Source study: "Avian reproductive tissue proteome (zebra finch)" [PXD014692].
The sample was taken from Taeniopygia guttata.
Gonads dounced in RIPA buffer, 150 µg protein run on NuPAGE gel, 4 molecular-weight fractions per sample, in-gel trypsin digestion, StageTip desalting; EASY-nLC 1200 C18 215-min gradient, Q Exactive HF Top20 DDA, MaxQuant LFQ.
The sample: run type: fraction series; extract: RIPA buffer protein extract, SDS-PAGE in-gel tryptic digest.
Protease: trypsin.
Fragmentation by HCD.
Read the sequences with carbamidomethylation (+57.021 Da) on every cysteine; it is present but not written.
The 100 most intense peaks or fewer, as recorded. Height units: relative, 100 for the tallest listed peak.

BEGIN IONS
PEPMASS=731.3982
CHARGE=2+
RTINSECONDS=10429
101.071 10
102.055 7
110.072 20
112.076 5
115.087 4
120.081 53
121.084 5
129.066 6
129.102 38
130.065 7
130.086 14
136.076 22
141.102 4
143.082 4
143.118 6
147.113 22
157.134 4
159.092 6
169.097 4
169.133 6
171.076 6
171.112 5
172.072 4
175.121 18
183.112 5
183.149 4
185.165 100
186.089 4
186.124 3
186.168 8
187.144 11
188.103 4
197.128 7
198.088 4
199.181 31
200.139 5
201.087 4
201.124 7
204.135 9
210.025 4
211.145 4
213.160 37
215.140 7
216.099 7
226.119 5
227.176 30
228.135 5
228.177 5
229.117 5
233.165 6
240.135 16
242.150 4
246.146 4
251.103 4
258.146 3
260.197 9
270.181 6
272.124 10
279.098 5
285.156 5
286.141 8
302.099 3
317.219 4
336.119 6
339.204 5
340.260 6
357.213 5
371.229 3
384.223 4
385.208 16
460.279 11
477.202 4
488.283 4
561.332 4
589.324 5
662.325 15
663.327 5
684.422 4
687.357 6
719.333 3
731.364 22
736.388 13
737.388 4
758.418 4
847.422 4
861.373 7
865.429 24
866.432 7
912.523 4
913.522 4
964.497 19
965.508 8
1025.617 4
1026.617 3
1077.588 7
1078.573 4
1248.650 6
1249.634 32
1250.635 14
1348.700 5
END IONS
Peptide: IVGN[Deamidated]LVEFEAELK
Probability correct: 99%
Elemental formula: C67H108N14O22; Calculated mass: 1460.7763 Da; Matched intensity: 52%; Backbone bonds with an ion: 11 of 12; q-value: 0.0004; From protein: Putative thioredoxin (B5G118); Position in protein: 4-16; Neutral mass: 1460.782 Da
Fragment ions: y1 (147.113); y2 (260.197); y4 (460.279); y5 (589.324); y6 (736.388); y7 (865.429); y8 (964.497); y9 (1077.588); y11 (1249.634); y12 (1348.700); b2 (213.160); b3 (270.181); b4 (385.208); y1-H2O (129.102); y1-NH3 (130.086); y3-H2O (371.229); y7-H2O (847.422); a2 (185.165); a4 (357.213); internal EA (201.087); internal N[Deamidated]L-CO (201.124); internal N[Deamidated]L (229.117); internal VGN[Deamidated] (272.124); internal GN[Deamidated]L (286.141); internal EFEA (477.202); immonium E (102.055); immonium F (120.081); immonium F isotope (121.084); a2 isotope (186.168); y6 isotope (737.388); y7 isotope (866.432); y8 isotope (965.508); y11 isotope (1250.635)